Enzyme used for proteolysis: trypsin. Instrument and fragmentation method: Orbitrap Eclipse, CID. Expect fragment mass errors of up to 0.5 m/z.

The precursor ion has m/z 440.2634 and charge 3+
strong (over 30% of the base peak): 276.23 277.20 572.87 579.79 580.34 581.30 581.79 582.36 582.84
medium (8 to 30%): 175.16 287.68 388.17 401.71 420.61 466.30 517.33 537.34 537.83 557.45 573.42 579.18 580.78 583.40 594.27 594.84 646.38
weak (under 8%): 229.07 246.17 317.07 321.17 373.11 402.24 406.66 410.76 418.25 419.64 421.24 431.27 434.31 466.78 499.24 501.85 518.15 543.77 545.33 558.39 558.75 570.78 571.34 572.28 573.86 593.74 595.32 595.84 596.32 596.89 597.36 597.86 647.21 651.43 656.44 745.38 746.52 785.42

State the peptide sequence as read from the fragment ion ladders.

Precursor m/z 440.2634, charge 3+, neutral mass 1317.768 Da.

y ions read from the C-terminal end; the starting point is water plus a proton (19.018):
y1 175.16: +156.14 = R
y2 246.17: +71.01 = A
y3 317.07: +70.90 = A
y4 388.17: +71.10 = A
y5 517.33: +129.16 = E
y6 646.38: +129.05 = E
y7 745.38: +99.00 = V
The whole peptide (MH+) lies 573.40 above the last y ion, matching maybe L/I + R, after taking off the terminal +304.21; order not shown

Combined: (573.40 Da)VEEAAAR. These steps give only the mass of each gap.

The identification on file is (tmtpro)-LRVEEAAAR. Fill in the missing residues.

(tmtpro)-LR weighs 573.392, for the gap of 573.40.
The whole peptide comes to 1317.769 Da, against 1317.768 measured.

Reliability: 99%
Peaks accounted for:
y1	175.16
y2	246.17
y3	317.07
y4	388.17
y5	517.33
y6	646.38
y7	745.38
b1	418.25
b2^2	287.68
b4^2	401.71
b5^2	466.30
b6^2	501.85
b7^2	537.34
b8^2	572.87
b2-NH3	557.45
y5 iso1	518.15
b2-NH3 iso1	558.39
y6 iso1	647.21
y7 iso1	746.52